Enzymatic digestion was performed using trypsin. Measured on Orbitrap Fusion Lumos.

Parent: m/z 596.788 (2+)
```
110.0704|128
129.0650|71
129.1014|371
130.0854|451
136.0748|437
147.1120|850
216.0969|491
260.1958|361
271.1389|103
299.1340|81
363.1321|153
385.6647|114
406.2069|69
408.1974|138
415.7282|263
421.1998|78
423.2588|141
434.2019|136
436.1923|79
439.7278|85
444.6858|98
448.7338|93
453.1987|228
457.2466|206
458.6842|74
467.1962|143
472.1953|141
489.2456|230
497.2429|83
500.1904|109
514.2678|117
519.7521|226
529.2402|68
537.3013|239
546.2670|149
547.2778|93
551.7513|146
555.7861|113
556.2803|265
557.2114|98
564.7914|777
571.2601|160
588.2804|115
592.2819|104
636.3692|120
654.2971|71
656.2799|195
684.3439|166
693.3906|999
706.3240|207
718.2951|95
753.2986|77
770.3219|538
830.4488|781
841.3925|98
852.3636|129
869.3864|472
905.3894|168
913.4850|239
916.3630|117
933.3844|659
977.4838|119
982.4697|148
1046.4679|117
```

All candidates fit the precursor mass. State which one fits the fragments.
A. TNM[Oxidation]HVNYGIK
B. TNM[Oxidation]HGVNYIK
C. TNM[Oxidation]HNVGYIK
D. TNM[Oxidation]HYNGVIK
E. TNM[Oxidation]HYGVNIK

B. How many b and y ions match? 14 for A, 21 for B, 17 for C, 14 for D and 14 for E.

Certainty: firm, 99%
Fragment assignments:
110.0704 H immonium
129.1014 y1-H2O
130.0854 y1-NH3
136.0748 Y immonium
147.1120 y1
216.0969 b2
260.1958 y2
271.1389 int GVN
299.1340 b3-CH4SO
363.1321 b3
385.6647 b7²⁺
408.1974 int HGVN
415.7282 y7²⁺
423.2588 y3
434.2019 int GVNY
436.1923 b4-CH4SO
457.2466 y8-CH4SO²⁺
458.6842 b8-NH3²⁺
467.1962 b8²⁺
472.1953 a4
489.2456 y8²⁺
500.1904 b4
514.2678 y9-CH4SO²⁺
537.3013 y4
546.2670 y9²⁺
557.2114 b5
564.7914 precursor-CH4SO²⁺
588.2804 precursor-NH3²⁺
592.2819 b6-CH4SO
636.3692 y5
656.2799 b6
693.3906 y6
706.3240 b7-CH4SO
753.2986 b7-NH3
770.3219 b7
830.4488 y7
869.3864 b8-CH4SO
905.3894 a8
913.4850 y8-CH4SO
916.3630 b8-NH3
933.3844 b8
977.4838 y8
982.4697 b9-CH4SO
1046.4679 b9